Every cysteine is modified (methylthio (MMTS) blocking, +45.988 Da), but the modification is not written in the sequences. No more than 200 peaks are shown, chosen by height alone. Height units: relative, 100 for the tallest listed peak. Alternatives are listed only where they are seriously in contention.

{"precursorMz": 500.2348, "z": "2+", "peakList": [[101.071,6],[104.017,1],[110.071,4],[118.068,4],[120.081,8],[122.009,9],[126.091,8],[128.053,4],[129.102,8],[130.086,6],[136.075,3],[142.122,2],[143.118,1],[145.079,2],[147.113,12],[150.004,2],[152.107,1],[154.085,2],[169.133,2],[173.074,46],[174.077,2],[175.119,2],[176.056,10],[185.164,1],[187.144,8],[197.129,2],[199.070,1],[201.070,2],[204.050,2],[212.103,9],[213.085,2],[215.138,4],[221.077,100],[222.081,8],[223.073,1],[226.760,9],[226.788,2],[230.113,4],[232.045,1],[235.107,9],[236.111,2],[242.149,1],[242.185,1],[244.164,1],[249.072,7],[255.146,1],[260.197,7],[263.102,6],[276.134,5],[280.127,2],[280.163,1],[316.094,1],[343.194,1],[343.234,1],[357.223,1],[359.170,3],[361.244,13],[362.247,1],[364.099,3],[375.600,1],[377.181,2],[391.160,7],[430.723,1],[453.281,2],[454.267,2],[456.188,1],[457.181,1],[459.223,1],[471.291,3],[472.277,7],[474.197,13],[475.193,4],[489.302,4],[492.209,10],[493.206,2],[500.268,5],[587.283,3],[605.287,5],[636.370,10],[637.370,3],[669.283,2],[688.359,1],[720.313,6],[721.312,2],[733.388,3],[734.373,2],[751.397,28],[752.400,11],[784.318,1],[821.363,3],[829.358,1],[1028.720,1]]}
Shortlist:
* CVDFQTLK, 0.99
Modifications: only the fixed ones | Formula: C43H70N10O13S2 | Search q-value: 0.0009 | Observed mass: 998.455 Da | Residues whose order the peaks leave open: C1-V2
Matched peaks: y1 (147.113), y2 (260.197), y3 (361.244), y4 (489.302), y5 (636.370), y6 (751.397), b2 (249.072), b3 (364.099), y1-H2O (129.102), y1-NH3 (130.086), y2-H2O (242.185), y3-H2O (343.234), y4-H2O (471.291), y4-NH3 (472.277), y6-H2O (733.388), y6-NH3 (734.373), a1 (122.009), a2 (221.077), int TL-CO (187.144), int TL-H2O (197.129), int QT-H2O (212.103), int TL (215.138), int QT (230.113), int DF-CO (235.107), int DF (263.102), int FQ (276.134), int QTL (343.194), int FQT-H2O (359.170), int FQT (377.181), int DFQ (391.160), int DFQT (492.209), Imm-Q (101.071), Imm-F (120.081), a2 iso1 (222.081), int DF-CO iso1 (236.111), y3 iso1 (362.247), y5 iso1 (637.370), y6 iso1 (752.400)

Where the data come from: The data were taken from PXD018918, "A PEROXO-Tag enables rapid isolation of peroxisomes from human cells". In terms of species, the sample is from Homo sapiens. Experimental condition: strain: HEK293T; material: whole-cell lysate; extract: none (whole-cell digest); pool: Control-PEROXO and HA-PEROXO cells combined, high pH fractionated. The proteins were cleaved with trypsin. Analysis was carried out on Q Exactive HF-X.